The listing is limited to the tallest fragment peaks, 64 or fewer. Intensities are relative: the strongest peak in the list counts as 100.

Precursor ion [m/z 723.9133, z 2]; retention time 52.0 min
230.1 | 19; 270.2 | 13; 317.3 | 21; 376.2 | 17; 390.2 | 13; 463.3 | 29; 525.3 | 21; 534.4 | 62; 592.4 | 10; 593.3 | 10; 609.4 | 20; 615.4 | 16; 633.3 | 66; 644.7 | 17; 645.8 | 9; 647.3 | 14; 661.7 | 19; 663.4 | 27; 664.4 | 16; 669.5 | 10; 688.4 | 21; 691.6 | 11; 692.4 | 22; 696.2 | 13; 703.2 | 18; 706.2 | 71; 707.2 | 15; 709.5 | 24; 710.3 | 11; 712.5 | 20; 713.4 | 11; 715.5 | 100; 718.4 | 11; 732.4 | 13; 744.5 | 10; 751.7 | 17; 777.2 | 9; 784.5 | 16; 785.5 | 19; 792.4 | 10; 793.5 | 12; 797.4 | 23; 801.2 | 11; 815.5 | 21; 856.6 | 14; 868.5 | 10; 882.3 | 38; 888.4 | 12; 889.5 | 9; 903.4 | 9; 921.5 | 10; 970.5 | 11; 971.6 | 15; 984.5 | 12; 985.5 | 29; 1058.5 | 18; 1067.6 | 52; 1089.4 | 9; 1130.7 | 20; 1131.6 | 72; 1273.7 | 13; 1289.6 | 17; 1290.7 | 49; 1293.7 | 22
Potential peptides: {"[TMT6plex]-SPLQEAESK[TMT6plex]": 0.99}
PTMs: a TMT 6/10/11-plex tag on the N-terminus and a TMT 6/10/11-plex tag on K9
Calculated mass: 1445.8132 Da
Precursor mass error: -0.8 ppm
Matched intensity: 12%
Backbone bonds with an ion: 6 of 8
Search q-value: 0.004
From protein: Centrosome-associated protein ALMS1 (ALMS1, Q8TCU4)
Protein positions: 2361-2369
Taxon: Homo sapiens
Residues whose order the peaks leave open: P2-Q4
Labelled peaks:
| m/z | ion |
|---|---|
| 376.2 | y1+ |
| 463.3 | y2+ |
| 592.4 | y3+ |
| 663.4 | y4+ |
| 792.4 | y5+ |
| 1130.7 | y8+ |
| 317.3 | b1+ |
| 784.5 | b5+ |
| 984.5 | b7+ |

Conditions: The sample originates from Homo sapiens. The peptides result from digestion with trypsin. The spectra come from Orbitrap Fusion Lumos, and fragmentation was by CID. Low-resolution MS/MS; allow 0.5 m/z on fragment masses.